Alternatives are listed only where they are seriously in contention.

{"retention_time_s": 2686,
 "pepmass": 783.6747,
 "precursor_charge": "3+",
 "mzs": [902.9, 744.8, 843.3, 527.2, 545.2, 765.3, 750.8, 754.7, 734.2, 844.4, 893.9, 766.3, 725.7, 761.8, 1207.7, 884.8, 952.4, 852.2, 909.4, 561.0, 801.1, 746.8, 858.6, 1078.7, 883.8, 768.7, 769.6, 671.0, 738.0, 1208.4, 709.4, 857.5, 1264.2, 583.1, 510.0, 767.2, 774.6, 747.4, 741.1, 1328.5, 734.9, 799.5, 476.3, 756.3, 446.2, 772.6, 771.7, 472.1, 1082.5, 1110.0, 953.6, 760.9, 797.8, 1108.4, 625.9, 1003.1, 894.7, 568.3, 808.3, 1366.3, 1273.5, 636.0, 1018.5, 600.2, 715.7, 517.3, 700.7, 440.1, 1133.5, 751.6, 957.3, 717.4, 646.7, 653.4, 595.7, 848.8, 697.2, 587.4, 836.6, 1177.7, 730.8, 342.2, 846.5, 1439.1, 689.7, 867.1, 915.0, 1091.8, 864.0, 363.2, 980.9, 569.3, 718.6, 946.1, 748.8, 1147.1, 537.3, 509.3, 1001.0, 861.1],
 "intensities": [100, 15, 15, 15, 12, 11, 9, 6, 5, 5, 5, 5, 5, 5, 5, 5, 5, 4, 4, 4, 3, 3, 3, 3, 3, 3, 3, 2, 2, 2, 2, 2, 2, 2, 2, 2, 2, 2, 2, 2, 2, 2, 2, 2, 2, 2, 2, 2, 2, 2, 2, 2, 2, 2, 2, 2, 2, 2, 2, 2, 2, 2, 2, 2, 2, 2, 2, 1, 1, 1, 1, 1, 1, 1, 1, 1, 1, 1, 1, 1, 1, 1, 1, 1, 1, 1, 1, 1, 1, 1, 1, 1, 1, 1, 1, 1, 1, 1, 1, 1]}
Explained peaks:
583.1,y4
561.0,y9++
746.8,y13++
902.9,y16++
952.4,y17++
545.2,b5
857.5,b8
883.8,b17++
761.8,y14-H3PO4++
893.9,y16-H2O++
527.2,b5-H2O
750.8,parent-H3PO4+++
Candidate peptides:
#1 NTETVPSQNNSGSSS[+79.9663]PVFNFR, 0.85
#2 NTETVPSQNNSGSS[+79.9663]SPVFNFR, 0.10
The fragments leave the site open.
Mods: phosphorylation on S15
Theoretical neutral mass: 2348.0070 Da
Precursor mass error: -2.0 ppm
Bonds covered: 5 of 20
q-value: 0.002
Organism: Mus musculus
Precursor neutral mass: 2348.002 Da
Order taken from the database: N1-T4, P6-Q8, N9-G12, S13-V17, F18-R21

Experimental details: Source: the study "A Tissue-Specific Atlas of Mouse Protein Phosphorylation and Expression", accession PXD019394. Material from Mus musculus was analysed. Experimental condition: run type: fraction series; material: testis; extract: phosphopeptides, SCX-IMAC enrichment; fraction: 4. Enzymatic digestion was performed using trypsin. Note that the data were acquired on LTQ Orbitrap with CID fragmentation. The fragment scans are low resolution (about ±0.5 m/z).